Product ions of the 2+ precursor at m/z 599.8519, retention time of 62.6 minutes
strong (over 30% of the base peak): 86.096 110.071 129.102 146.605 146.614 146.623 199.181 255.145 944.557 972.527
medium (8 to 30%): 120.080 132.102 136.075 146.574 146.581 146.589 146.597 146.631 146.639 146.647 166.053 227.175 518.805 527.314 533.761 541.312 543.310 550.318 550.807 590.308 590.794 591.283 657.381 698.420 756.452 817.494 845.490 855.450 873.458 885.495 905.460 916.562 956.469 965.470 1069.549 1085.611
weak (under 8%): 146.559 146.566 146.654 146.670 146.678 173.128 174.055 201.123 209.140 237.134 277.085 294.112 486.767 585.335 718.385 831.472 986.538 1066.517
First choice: ILSEVRFVHV
Confidence in the match: very high
Competing matches: nothing close
Modified residues: none
Error: +1.9 ppm
Bonds covered: 9 of 9
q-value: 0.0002
Species: Homo sapiens
Neutral mass: 1197.689 Da
Residues the ladder does not order: none
Peak assignments: {"y2 +HV": 255.145, "y5 +RFV": 657.381, "y6 +V": 756.452, "y7 +E": 885.495, "y8 +S": 972.527, "y8++": 486.767, "y9 +L": 1085.611, "y9++": 543.310, "b2 +IL": 227.175, "b6": 698.420, "b7 +F": 845.490, "b8 +V": 944.557, "b9++ +H": 541.312, "y2-H2O": 237.134, "a2": 199.181, "a7": 817.494, "a8": 916.562, "int(LS-CO)": 173.128, "int(LS)": 201.123, "L/I immonium": 86.096, "H immonium": 110.071, "F immonium": 120.080}

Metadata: The specimen is from Homo sapiens. Experimental condition: run type: fraction series; strain: SK-N-MC expressing HLA-A*02:01; material: cells; health: Ewing sarcoma; treatment: interferon gamma; dose: 100 IU/mL; time: 24 h; extract: HLA class I peptides (bb7.2 immunoprecipitation); fraction: 4. Digestion enzyme: none used. Fragmentation was carried out by HCD, with Orbitrap Fusion as the instrument.